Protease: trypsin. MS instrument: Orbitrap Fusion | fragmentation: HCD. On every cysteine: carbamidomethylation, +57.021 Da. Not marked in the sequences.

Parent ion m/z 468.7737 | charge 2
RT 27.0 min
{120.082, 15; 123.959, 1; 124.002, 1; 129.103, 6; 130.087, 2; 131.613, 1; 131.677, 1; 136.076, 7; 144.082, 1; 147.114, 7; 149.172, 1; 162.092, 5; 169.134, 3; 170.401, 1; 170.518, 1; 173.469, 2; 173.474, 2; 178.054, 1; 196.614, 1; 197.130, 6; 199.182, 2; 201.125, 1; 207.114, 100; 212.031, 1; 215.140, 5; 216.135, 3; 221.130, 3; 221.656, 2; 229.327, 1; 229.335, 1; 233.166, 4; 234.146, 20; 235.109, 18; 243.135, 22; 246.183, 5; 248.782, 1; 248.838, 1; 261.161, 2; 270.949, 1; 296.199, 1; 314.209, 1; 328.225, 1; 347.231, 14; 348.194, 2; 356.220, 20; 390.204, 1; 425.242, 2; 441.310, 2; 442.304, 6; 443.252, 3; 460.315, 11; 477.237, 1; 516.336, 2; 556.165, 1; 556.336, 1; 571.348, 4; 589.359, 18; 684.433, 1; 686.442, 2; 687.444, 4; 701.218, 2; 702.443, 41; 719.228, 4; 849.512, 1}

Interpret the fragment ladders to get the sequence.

The precursor is at m/z 468.7737, its charge is 2+, and its neutral mass is 935.533 Da.

Here is the y series, read from the C-terminus and starting from water plus a proton (19.018):
y1 147.114: +128.096 = K
y2 234.146: +87.032 = S
y3 347.231: +113.085 = L/I
y4 460.315: +113.084 = L/I
y5 589.359: +129.044 = E
y6 702.443: +113.084 = L/I
y7 849.512: +147.069 = F
Step from the final y ion to the whole peptide (MH+): 87.03 = S

b series, read from the N-terminus, starting from a proton (1.007):
b2 235.109: +234.102 = a gap, perhaps A + Y, or F + S, or H + P
b3 348.194: +113.085 = L/I
b4 477.237: +129.043 = E

The spectrum matches SFLEIISK, whose calculated mass is 935.533 Da. Telling L from I takes more than these masses.

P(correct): 0.99
Marked peaks:
y1 147.114
y2 234.146
y3 347.231
y4 460.315
y5 589.359
y6 702.443
y7 849.512
b2 235.109
b3 348.194
b4 477.237
y1-H2O 129.103
y1-NH3 130.087
y2-H2O 216.135
y4-H2O 442.304
y4-H2O++ 221.656
y5-H2O 571.348
y6-H2O 684.433
a2 207.114
IS internal 201.125
LE-CO internal 215.140
FL-CO internal 233.166
LE internal 243.135
FL internal 261.161
IIS-H2O internal 296.199
IIS internal 314.209
LEI internal 356.220
FLE internal 390.204
EIIS internal 443.252
imm. F 120.082